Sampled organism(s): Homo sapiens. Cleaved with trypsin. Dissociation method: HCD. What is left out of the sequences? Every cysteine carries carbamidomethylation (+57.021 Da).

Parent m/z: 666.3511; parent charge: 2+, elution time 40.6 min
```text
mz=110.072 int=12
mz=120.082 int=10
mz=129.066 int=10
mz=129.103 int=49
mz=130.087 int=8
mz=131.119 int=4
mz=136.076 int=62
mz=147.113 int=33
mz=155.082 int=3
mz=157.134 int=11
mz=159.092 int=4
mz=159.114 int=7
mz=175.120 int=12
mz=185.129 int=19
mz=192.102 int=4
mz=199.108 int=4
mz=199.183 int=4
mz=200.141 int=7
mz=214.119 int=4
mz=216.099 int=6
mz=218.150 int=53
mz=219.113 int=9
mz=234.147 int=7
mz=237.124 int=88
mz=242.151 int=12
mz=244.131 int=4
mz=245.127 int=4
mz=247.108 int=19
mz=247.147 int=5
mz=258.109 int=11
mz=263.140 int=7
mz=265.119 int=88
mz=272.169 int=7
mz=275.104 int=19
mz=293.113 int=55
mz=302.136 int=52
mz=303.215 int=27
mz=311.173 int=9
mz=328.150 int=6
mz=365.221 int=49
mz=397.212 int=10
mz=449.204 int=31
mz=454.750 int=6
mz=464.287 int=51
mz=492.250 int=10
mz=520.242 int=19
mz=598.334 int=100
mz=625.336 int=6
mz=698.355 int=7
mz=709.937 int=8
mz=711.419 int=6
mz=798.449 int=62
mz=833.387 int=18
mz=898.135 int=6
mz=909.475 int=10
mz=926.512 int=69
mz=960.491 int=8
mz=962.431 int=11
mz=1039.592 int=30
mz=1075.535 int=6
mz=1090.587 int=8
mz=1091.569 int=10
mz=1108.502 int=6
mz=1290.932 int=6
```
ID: (+42.01)-SYIQSLPQTPR
Conf.: very strong, 99%
Calculated monoisotopic mass: 1330.6881 Da | Precursor error: -0.4 ppm | Share of listed intensity explained: 43% | Protein's organism: Homo sapiens | Residues whose order the peaks leave open: S1-Y2, P7-T9
Matched peaks: imm. Y at 136.076, y1 at 175.120, internal-TP at 199.108, internal-QS at 216.099, internal-IQ at 242.151, a2 at 265.119, y2 at 272.169, b2-H2O at 275.104, b2 at 293.113, y8-H2O 2+ at 454.750, internal-YIQS at 492.250, y5 at 598.334, y6 at 711.419, y7 at 798.449, y8-NH3 at 909.475, y8 at 926.512, y9 at 1039.592